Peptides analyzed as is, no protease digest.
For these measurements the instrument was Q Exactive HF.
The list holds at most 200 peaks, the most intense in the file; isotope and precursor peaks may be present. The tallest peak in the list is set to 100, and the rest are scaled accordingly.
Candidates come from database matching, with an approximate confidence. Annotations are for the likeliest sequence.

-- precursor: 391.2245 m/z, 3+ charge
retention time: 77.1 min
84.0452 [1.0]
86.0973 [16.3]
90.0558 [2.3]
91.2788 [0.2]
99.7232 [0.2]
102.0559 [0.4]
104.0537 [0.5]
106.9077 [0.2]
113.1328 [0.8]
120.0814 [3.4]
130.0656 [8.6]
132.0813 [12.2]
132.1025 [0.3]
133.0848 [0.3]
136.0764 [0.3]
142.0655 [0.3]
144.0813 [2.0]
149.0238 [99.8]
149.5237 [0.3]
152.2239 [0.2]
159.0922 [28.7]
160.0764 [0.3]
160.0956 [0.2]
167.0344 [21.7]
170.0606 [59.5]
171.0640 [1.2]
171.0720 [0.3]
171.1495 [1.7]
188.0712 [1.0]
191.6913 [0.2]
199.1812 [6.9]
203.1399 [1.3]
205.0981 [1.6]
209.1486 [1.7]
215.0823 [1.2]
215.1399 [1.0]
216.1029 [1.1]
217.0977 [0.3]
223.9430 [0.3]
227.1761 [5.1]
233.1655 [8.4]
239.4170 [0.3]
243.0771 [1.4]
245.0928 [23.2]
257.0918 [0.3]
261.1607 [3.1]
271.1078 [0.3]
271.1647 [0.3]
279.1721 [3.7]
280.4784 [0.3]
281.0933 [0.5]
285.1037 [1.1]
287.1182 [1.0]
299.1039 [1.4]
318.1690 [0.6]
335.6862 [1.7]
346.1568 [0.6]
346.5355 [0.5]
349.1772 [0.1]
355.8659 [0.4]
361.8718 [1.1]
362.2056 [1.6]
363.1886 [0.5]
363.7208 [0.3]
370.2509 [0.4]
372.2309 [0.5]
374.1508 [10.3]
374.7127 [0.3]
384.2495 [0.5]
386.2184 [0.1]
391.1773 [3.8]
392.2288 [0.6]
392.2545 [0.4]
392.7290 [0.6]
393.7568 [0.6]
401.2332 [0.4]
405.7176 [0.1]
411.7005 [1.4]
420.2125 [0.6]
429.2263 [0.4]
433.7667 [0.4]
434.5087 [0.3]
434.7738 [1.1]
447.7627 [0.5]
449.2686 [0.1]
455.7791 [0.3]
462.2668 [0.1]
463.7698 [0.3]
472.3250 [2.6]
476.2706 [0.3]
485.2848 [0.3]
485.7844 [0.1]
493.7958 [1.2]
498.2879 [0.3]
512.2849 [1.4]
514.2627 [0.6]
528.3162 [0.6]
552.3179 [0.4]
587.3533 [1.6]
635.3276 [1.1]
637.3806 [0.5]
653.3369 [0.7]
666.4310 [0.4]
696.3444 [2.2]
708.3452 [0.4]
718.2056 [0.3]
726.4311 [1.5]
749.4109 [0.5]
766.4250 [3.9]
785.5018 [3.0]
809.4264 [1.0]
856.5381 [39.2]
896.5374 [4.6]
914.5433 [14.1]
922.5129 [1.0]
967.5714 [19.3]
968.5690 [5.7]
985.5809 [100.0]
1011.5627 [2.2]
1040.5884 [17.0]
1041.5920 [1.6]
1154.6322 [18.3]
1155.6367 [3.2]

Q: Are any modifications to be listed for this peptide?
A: Nope.

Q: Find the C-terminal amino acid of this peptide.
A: A (alanine).

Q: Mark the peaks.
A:
90.06 → y1 +A
203.14 → y2 +L
472.33 → y4 +RL
587.35 → y5 +D
372.23 → y6 2+ +R
856.54 → y7 +I
985.58 → y8 +E
726.43 → y6-NH3
363.72 → y6-NH3 2+
967.57 → y8-H2O
420.21 → b6-NH3 2+
514.26 → EIRD internal
84.05 → imm E-H2O
86.10 → imm L/I
102.06 → imm E
159.09 → imm W
160.10 → imm W isotope
968.57 → y8-H2O isotope

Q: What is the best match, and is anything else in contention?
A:
* WEIRDRLLA	high

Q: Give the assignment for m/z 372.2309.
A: Peak m/z 372.2309 -> y6 2+: the last 6 residues (RDRLLA), charge 2+.